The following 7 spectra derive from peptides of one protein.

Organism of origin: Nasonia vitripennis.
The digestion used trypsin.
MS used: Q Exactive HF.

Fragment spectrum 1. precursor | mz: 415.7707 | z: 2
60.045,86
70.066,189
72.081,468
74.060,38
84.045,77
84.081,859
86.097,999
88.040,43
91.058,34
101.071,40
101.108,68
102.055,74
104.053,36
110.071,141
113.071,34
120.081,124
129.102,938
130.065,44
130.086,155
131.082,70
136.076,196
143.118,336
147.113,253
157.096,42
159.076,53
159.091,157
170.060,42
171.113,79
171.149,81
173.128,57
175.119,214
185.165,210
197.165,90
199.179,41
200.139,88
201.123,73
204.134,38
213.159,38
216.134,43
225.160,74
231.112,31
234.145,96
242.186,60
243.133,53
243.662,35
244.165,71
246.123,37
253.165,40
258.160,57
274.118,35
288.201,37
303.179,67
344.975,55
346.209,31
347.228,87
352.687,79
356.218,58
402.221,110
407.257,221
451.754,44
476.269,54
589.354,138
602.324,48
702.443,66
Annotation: 147.113: y1 +K | 234.145: y2 +S | 347.228: y3 +L | 476.269: y4 +E | 589.354: y5 +I | 702.443: y6 +L | 242.186: b2 +KL | 129.102: y1-H2O | 130.086: y1-NH3 | 216.134: y2-H2O | 225.160: b2-NH3 | 101.108: a1 | 407.257: precursor-NH3++ | 356.218: int. LIE | 60.045: Imm-S | 84.045: Imm-E-H2O | 84.081: Imm-K-NH3 | 86.097: Imm-L/I | 102.055: Imm-E
Proposed peptides:
1. KLIELSK, 99%

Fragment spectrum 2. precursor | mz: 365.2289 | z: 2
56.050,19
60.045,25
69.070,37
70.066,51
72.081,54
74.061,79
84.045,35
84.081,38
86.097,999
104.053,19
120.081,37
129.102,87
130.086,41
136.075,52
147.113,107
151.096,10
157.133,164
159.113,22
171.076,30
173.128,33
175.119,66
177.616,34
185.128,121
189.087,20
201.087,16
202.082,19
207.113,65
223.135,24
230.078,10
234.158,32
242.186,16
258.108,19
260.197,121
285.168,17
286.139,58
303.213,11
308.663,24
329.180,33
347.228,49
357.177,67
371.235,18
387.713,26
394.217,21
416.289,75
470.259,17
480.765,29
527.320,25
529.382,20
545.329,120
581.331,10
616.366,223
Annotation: 147.113: y1 +K | 260.197: y2 +I | 416.289: y4 +GV | 545.329: y5 +E | 616.366: y6 +A | 185.128: b2 +IA | 470.259: b5 +EGV | 129.102: y1-H2O | 130.086: y1-NH3 | 242.186: y2-H2O | 527.320: y5-H2O | 157.133: a2 | 201.087: int. AE | 258.108: int. AEG | 286.139: int. EGV | 357.177: int. AEGV | 72.081: Imm-V | 84.045: Imm-E-H2O | 84.081: Imm-K-NH3 | 86.097: Imm-L/I
Proposed peptides:
1. IAEGVIK, 99%

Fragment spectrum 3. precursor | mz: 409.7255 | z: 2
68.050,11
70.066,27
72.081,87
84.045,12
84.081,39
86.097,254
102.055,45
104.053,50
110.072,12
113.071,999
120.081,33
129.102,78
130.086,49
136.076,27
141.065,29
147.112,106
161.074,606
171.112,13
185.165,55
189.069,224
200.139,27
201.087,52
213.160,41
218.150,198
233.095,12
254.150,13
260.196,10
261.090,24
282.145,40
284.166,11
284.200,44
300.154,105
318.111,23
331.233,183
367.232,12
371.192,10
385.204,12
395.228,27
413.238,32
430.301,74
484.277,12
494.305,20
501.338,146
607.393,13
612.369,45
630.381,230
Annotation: 147.112: y1 +K | 218.150: y2 +A | 331.233: y3 +L | 430.301: y4 +V | 501.338: y5 +A | 630.381: y6 +E | 189.069: b2 +GM | 318.111: b3 +E | 129.102: y1-H2O | 130.086: y1-NH3 | 200.139: y2-H2O | 612.369: y6-H2O | 161.074: a2 | 171.112: int. AV | 185.165: int. VL-CO | 201.087: int. EA | 213.160: int. VL | 233.095: int. ME-CO | 261.090: int. ME | 282.145: int. EAV-H2O | 300.154: int. EAV | 413.238: int. EAVL | 72.081: Imm-V | 84.045: Imm-E-H2O | 84.081: Imm-K-NH3 | 86.097: Imm-L/I | 102.055: Imm-E | 104.053: Imm-M
Proposed peptides:
1. GMEAVLAK, 99%

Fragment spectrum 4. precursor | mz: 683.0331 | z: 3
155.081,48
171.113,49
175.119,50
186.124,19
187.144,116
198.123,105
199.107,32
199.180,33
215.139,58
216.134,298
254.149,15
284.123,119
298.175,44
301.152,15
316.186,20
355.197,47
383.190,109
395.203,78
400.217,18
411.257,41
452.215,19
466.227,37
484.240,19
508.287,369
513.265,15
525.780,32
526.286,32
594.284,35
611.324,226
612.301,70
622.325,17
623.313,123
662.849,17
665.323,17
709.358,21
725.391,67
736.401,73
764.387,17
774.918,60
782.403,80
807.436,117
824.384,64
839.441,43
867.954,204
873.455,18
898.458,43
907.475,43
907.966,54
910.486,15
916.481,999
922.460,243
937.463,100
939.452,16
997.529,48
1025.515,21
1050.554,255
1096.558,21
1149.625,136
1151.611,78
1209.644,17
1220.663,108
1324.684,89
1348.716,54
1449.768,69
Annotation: 175.119: y1 +R | 395.203: y3 +GY | 508.287: y4 +I | 623.313: y5 +D | 736.401: y6 +I | 807.436: y7 +A | 922.460: y8 +D | 1050.554: y9 +K | 525.780: y9++ | 1149.625: y10 +V | 1220.663: y11 +A | 1348.716: y12 +Q | 1449.768: y13 +T | 725.391: y13++ | 774.918: y14++ +V | 839.441: y15++ +E | 867.954: y16++ +G | 916.481: y17++ +P | 611.324: y17+++ | 216.134: b2 +SK | 898.458: b9 | 997.529: b10 +V | 907.475: y17-H2O++ | 907.966: y17-NH3++ | 198.123: b2-H2O | 199.107: b2-NH3 | 155.081: int. PG | 171.113: int. AV | 284.123: int. PGE | 301.152: int. TQA | 383.190: int. PGEV | 400.217: int. VTQA | 484.240: int. PGEVT | 612.301: int. PGEVTQ | 526.286: y9++ 13C
Proposed peptides:
1. SKPGEVTQAVKDAIDIGYR, 99%
Likely interfering peptide: TLTIIDSGIGM[+15.9949]TK (2+), giving 215.139: b2 | 316.186: b3 | 452.215: y4 | 622.325: y6 | 709.358: y7 | 824.384: y8 | 937.463: y9

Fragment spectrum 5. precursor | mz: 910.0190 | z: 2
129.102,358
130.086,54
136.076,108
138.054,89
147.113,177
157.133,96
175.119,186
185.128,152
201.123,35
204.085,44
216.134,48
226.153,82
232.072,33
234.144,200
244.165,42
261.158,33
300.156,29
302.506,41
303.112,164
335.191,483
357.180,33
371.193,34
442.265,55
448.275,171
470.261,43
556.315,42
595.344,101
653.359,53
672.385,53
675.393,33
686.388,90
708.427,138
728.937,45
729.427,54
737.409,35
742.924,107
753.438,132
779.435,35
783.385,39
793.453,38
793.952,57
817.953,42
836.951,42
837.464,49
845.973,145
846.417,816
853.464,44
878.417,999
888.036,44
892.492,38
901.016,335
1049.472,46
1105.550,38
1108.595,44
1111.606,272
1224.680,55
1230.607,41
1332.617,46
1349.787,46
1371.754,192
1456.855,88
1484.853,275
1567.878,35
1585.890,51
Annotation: 147.113: y1 +K | 234.144: y2 +S | 335.191: y3 +T | 448.275: y4 +I | 595.344: y5 +F | 708.427: y6 +L | 1108.595: y9 +RED | 1349.787: y11 +IK | 675.393: y11++ | 753.438: y13++ +GV | 817.953: y14++ +E | 853.464: y15++ +A | 185.128: b2 +IA | 371.193: b4 +EG | 470.261: b5 +V | 1111.606: b10 | 556.315: b10++ | 1224.680: b11 +L | 1371.754: b12 +F | 686.388: b12++ | 1484.853: b13 +I | 742.924: b13++ | 1585.890: b14 +T | 793.453: b14++ | 836.951: b15++ +S | 129.102: y1-H2O | 130.086: y1-NH3 | 216.134: y2-H2O | 1567.878: b14-H2O | 157.133: a2 | 442.265: a5 | 1456.855: a13 | 901.016: precursor-H2O++ | 261.158: int. LF | 793.952: b14++ 13C
Proposed peptides:
1. IAEGVIKREDLFITSK, 99%

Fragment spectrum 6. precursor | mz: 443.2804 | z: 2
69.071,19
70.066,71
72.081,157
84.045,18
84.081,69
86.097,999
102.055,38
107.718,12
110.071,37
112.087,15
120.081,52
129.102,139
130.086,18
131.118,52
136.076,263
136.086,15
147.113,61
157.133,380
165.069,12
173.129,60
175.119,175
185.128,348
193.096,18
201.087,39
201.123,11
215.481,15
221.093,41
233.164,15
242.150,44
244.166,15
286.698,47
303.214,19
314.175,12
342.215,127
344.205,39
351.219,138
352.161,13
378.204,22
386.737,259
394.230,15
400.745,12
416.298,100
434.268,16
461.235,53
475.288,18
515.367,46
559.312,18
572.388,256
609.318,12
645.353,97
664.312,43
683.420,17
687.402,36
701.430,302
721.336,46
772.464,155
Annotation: 175.119: y1 +R | 303.214: y2 +K | 416.298: y3 +I | 515.367: y4 +V | 572.388: y5 +G | 286.698: y5++ | 701.430: y6 +E | 351.219: y6++ | 772.464: y7 +A | 386.737: y7++ | 185.128: b2 +IA | 314.175: b3 +E | 683.420: y6-H2O | 342.215: y6-H2O++ | 157.133: a2 | 201.087: int. AE | 72.081: Imm-V | 84.045: Imm-E-H2O | 84.081: Imm-K-NH3 | 86.097: Imm-L/I | 102.055: Imm-E | 112.087: Imm-R-NH3
Proposed peptides:
1. IAEGVIKR, 99%

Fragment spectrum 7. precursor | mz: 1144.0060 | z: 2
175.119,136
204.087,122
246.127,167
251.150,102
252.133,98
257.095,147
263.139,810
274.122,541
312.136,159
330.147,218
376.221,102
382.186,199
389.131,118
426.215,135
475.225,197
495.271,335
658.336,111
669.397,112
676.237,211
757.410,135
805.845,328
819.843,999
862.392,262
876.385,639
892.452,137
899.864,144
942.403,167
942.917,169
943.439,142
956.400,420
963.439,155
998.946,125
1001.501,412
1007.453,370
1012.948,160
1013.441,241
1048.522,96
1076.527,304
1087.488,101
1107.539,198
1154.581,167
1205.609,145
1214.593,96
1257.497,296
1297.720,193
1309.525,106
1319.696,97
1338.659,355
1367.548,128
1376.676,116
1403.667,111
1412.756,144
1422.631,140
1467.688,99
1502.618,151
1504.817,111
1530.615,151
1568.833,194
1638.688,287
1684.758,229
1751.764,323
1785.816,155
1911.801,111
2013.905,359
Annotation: 263.139: y2 +PF | 376.221: y3 +I | 757.410: y6 +PFH | 1154.581: y9 +PHY | 1338.659: y11 +PS | 1467.688: y12 +E | 1684.758: y14 +GC[+57.0215] | 1785.816: y15 +T | 2013.905: y17 +PM | 1007.453: y17++ | 1087.488: y18++ +C[+57.0215] | 274.122: b2 +IC[+57.0215] | 1367.548: b12 | 1530.615: b13 +Y | 1911.801: b16 +PFH | 956.400: b16++ | 1012.948: b17++ +I | 495.271: y4-H2O | 246.127: a2 | 1502.618: a13 | 312.136: int. PMT-H2O | 330.147: int. PMT | 382.186: int. PFH | 389.131: int. C[+57.0215]PM | 1013.441: b17++ 13C
Proposed peptides:
1. IC[+57.0215]PMTGC[+57.0215]EPSPHYPFHIPF, 99%

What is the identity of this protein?
NADP-dependent oxidoreductase domain-containing protein (A0A7M6UVA9).

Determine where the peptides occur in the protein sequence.
SKPGEVTQAVKDAIDIGYR (26-44), IAEGVIK (66-72), IAEGVIKR (66-73), IAEGVIKREDLFITSK (66-81), GMEAVLAK (148-155), KLIELSK (235-241), ICPMTGCEPSPHYPFHIPF (300-318).

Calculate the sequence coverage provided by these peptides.
Coverage = 69/318 residues = 22%.